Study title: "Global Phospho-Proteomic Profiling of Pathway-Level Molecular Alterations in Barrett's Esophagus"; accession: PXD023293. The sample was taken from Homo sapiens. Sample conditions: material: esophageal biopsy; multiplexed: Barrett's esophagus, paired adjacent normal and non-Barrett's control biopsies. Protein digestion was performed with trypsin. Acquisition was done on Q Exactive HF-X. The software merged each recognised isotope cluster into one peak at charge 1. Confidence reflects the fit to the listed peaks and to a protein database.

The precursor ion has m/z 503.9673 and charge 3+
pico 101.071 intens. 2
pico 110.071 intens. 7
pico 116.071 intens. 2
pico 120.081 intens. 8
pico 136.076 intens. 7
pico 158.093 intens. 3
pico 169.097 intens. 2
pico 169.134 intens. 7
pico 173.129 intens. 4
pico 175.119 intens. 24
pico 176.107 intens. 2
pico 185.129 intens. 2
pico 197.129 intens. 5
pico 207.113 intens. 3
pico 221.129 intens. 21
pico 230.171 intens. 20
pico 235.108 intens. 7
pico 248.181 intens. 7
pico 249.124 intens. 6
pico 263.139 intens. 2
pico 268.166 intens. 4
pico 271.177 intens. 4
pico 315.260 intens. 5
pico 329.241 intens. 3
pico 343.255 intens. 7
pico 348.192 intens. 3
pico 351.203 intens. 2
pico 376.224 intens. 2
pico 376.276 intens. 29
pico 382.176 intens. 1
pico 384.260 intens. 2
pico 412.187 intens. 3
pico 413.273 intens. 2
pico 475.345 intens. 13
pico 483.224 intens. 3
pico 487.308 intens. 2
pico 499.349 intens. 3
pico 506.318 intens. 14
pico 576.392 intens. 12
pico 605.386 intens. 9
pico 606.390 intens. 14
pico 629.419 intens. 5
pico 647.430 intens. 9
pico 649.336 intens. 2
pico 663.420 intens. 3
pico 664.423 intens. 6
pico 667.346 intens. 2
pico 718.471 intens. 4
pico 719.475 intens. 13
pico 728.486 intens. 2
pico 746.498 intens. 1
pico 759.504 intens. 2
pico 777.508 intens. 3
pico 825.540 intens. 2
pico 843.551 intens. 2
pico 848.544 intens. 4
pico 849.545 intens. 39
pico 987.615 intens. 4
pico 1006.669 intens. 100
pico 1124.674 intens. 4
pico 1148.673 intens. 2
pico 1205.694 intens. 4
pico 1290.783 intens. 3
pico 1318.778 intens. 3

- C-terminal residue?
  Lysine, K.

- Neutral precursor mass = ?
  1508.880 Da; that is (m/z − 1.00728) times 3.

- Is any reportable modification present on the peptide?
  Yes. On the peptide: a TMT 6/10/11-plex tag on K12.

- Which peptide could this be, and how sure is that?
  #1 TFYALAPVATVK[TMT6plex] (0.99)

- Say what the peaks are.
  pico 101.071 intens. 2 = unknown
pico 110.071 intens. 7 = unknown
pico 116.071 intens. 2 = unknown
pico 120.081 intens. 8 = imm. F
pico 136.076 intens. 7 = imm. Y
pico 158.093 intens. 3 = unknown
pico 169.097 intens. 2 = unknown
pico 169.134 intens. 7 = unknown
pico 173.129 intens. 4 = unknown
pico 175.119 intens. 24 = unknown
pico 176.107 intens. 2 = unknown
pico 185.129 intens. 2 = unknown
pico 197.129 intens. 5 = unknown
pico 207.113 intens. 3 = unknown
pico 221.129 intens. 21 = a2
pico 230.171 intens. 20 = whole tag
pico 235.108 intens. 7 = unknown
pico 248.181 intens. 7 = unknown
pico 249.124 intens. 6 = b2
pico 263.139 intens. 2 = unknown
pico 268.166 intens. 4 = int. APV
pico 271.177 intens. 4 = unknown
pico 315.260 intens. 5 = unknown
pico 329.241 intens. 3 = unknown
pico 343.255 intens. 7 = unknown
pico 348.192 intens. 3 = int. YAL
pico 351.203 intens. 2 = unknown
pico 376.224 intens. 2 = unknown
pico 376.276 intens. 29 = y1
pico 382.176 intens. 1 = int. FYA
pico 384.260 intens. 2 = unknown
pico 412.187 intens. 3 = b3
pico 413.273 intens. 2 = y6-H2O^2
pico 475.345 intens. 13 = y2
pico 483.224 intens. 3 = b4
pico 487.308 intens. 2 = unknown
pico 499.349 intens. 3 = unknown
pico 506.318 intens. 14 = unknown
pico 576.392 intens. 12 = y3
pico 605.386 intens. 9 = unknown
pico 606.390 intens. 14 = unknown
pico 629.419 intens. 5 = y4-H2O
pico 647.430 intens. 9 = y4
pico 649.336 intens. 2 = b6-H2O
pico 663.420 intens. 3 = unknown
pico 664.423 intens. 6 = unknown
pico 667.346 intens. 2 = b6
pico 718.471 intens. 4 = unknown
pico 719.475 intens. 13 = unknown
pico 728.486 intens. 2 = y5-H2O
pico 746.498 intens. 1 = y5
pico 759.504 intens. 2 = unknown
pico 777.508 intens. 3 = unknown
pico 825.540 intens. 2 = y6-H2O
pico 843.551 intens. 2 = y6
pico 848.544 intens. 4 = unknown
pico 849.545 intens. 39 = unknown
pico 987.615 intens. 4 = unknown
pico 1006.669 intens. 100 = unknown
pico 1124.674 intens. 4 = unknown
pico 1148.673 intens. 2 = unknown
pico 1205.694 intens. 4 = unknown
pico 1290.783 intens. 3 = unknown
pico 1318.778 intens. 3 = unknown